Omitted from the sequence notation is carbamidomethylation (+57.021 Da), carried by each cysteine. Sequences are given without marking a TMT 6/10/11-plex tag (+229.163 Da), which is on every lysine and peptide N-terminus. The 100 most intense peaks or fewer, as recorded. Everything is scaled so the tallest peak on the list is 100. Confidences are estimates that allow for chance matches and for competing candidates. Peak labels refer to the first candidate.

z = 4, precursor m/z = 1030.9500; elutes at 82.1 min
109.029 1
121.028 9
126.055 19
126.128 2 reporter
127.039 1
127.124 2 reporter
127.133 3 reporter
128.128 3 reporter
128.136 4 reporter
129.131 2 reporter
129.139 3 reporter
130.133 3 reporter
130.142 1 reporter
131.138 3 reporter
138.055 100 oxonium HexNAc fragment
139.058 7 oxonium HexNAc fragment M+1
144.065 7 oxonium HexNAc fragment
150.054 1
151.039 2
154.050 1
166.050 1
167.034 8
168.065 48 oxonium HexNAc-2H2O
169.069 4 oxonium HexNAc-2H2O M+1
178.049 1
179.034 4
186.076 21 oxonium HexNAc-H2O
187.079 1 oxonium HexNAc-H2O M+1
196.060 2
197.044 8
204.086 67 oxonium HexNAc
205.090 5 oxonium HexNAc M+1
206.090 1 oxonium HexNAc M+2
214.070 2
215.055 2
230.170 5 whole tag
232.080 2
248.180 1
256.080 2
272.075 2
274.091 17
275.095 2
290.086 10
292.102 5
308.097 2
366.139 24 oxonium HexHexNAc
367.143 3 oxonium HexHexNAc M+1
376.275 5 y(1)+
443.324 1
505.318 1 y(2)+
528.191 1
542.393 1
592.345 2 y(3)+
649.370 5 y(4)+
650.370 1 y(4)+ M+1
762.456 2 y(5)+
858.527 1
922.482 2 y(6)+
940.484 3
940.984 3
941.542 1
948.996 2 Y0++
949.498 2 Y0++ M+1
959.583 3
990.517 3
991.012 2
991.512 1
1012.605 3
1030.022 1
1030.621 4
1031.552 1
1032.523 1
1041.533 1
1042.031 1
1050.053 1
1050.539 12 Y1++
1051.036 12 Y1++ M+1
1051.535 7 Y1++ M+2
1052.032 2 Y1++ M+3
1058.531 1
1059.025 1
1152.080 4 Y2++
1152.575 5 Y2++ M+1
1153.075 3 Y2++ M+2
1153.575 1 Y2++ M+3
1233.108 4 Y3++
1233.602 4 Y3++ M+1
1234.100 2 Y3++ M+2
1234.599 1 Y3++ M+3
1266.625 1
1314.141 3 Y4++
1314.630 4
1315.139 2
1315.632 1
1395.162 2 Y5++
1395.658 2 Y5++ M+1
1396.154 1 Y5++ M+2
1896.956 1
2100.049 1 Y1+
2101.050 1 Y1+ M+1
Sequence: NSSLCALCIGSEK, glycosylated (about 2223 Da of glycan, composition uncertain), taking the precursor as the M+1 isotope peak (90%)

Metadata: Source species: Bos taurus. The sample: strain: Holstein; material: blood plasma. For digestion, trypsin was used. For these measurements the instrument was Q Exactive Plus.